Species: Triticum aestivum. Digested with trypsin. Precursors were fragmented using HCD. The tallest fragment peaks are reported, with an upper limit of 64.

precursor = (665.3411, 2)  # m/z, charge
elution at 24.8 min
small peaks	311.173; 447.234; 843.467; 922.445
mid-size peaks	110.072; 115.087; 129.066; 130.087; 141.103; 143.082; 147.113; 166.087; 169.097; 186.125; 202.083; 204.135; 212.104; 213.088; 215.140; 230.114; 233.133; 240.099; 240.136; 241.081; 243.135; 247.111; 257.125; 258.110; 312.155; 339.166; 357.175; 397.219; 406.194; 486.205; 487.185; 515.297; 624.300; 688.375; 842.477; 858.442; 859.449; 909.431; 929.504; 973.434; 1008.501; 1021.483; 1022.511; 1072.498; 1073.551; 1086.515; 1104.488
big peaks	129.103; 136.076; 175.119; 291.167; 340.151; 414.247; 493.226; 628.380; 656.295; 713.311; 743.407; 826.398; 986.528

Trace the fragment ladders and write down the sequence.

Precursor m/z 665.3411 at 2+ works out to 1328.668 Da neutral mass.

y-ion series, C-terminus onward, starting at 19.018 (water plus a proton):
y1 175.119: +156.101 = R
y ion 414.247: +239.128 = unidentified residues
y ion 515.297: +101.050 = T
y ion 628.380: +113.083 = L/I
y ion 743.407: +115.027 = D
y ion 842.477: +99.070 = V
y ion 929.504: +87.027 = S
y ion 986.528: +57.024 = G
y ion 1073.551: +87.023 = S
The last y ion falls 256.12 short of MH+, which corresponds to a gap consistent with Q + Q

b ladder as read from the N-terminus, with a proton (1.007) as the base:
b2 143.082: +142.075 = a gap consistent with A + A
b3 257.125: +114.043 = N

That gives (142.075 Da)NSGSVDLT(239.128 Da)R; these steps do not settle the rest. Mass does not tell L from I, so L stands for either.

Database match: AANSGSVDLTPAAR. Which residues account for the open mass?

142.075 Da is AA, whose residues add up to 142.074.
239.128 Da is PAA, whose residues add up to 239.127.
Peptide mass: 1328.668 Da (calculated).

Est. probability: 0.99
Assigned peaks:
115.09  a2
143.08  b2
175.12  y1
240.10  b3-NH3
240.14  internal-PAA
257.13  b3
397.22  y4-NH3
414.25  y4
515.30  y5
628.38  y6
743.41  y7
842.48  y8
929.50  y9
986.53  y10
1073.55  y11
Likely co-fragmented peptide: QEVM(ox)IGYSDSGK [z=2] - y1 147.11, y2 204.14, b2 258.11, y3 291.17, b3 357.18, y4 406.19, y5 493.23, y7 713.31, y8 826.40, y9 973.43, y10 1072.50